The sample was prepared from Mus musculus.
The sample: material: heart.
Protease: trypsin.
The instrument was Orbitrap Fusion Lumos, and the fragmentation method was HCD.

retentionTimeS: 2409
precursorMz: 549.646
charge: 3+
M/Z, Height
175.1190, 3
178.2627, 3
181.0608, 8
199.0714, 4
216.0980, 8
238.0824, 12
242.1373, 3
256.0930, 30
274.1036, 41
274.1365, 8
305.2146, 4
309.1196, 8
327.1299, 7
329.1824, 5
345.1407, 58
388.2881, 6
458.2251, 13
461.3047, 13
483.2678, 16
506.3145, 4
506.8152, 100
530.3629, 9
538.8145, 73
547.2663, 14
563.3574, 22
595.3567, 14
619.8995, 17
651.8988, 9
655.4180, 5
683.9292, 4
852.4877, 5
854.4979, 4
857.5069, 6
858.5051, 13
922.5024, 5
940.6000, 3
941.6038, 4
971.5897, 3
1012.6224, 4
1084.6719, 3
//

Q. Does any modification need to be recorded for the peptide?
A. Yes, modified as follows: acetylation on the N-terminus, a TMTpro tag on K8 and oxidation on M11.

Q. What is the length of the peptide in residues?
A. It has 12 residues.

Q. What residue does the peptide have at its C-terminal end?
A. Arginine, i.e. R.

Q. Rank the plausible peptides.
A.
1. (ac)-SSGALLPK(tmtpro)PQM(ox)R (very strong)

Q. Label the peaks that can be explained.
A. {"175.1190": "y1", "199.0714": "b2-18", "216.0980": "int. SGA", "242.1373": "y4-64^2", "256.0930": "b3-18", "274.1036": "b3", "274.1365": "y4^2", "305.2146": "whole tag", "327.1299": "b4-18", "329.1824": "int. SGAL", "345.1407": "b4", "458.2251": "b5", "483.2678": "y4-64", "506.8152": "y6-64^2", "530.3629": "int. PK(tmtpro)", "538.8145": "y6^2", "547.2663": "y4", "563.3574": "y7-64^2", "595.3567": "y7^2", "619.8995": "y8-64^2", "651.8988": "y8^2", "1012.6224": "y6-64"}

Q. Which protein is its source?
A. Cytochrome c oxidase subunit 6C (Cox6c, Q9CPQ1), residues 2 to 13.

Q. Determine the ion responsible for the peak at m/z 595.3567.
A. The ion observed at m/z 595.3567 is y7^2. It represents the last 7 residues (LPKPQMR), charge 2+.

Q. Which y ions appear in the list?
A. y1, y4, y6, y7 and y8.

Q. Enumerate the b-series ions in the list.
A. b3, b4 and b5.